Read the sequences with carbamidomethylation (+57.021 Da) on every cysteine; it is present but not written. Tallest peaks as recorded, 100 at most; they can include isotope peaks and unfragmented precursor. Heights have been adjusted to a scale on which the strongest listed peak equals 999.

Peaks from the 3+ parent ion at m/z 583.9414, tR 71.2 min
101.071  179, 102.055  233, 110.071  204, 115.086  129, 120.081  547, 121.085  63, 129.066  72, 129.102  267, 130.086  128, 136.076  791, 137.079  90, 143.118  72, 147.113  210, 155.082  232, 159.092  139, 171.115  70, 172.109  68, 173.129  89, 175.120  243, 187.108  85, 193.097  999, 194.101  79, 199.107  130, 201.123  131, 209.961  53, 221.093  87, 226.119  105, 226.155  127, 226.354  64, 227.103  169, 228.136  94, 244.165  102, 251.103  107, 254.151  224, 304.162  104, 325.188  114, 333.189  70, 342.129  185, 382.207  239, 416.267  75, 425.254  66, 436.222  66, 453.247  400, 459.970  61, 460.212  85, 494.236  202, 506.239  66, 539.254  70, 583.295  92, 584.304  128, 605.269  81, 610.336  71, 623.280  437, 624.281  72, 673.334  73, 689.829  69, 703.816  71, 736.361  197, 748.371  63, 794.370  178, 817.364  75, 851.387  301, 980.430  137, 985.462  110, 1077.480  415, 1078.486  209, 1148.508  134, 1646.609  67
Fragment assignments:
y1: 175.120
y2: 304.162
y3: 494.236
y4: 623.280
y5: 736.361
y6: 851.387
y7: 980.430
y8: 1077.480
y8^2: 539.254
y9: 1148.508
b2: 221.093
b7: 673.334
y4-H2O: 605.269
a2: 193.097
int. PG: 155.082
int. PE-CO: 199.107
int. PE: 227.103
int. VQ: 228.136
int. PGV: 254.151
int. PED: 342.129
int. PGVQ: 382.207
int. PGVQA: 453.247
imm. Q: 101.071
imm. E: 102.055
imm. Y: 136.076
imm. W: 159.092
imm. Y iso1: 137.079
a2 iso1: 194.101
y4 iso1: 624.281
y8 iso1: 1078.486
Best match: GYPGVQAPEDLEW[Trp->Kynurenin]ER
Confidence: fairly high
PTMs: oxidation to kynurenine on W13; Elemental formula: C77H112N20O27; Calculated monoisotopic mass: 1748.8006 Da; Bond coverage: 10 of 14; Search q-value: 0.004; Neutral mass: 1748.802 Da; Residues the ladder does not order: G1-Y2, P3-Q6

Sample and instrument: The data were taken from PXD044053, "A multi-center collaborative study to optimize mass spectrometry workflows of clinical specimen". Sample organism: Homo sapiens. The peptides come from proteins digested with trypsin. For these spectra the fragmentation method was HCD.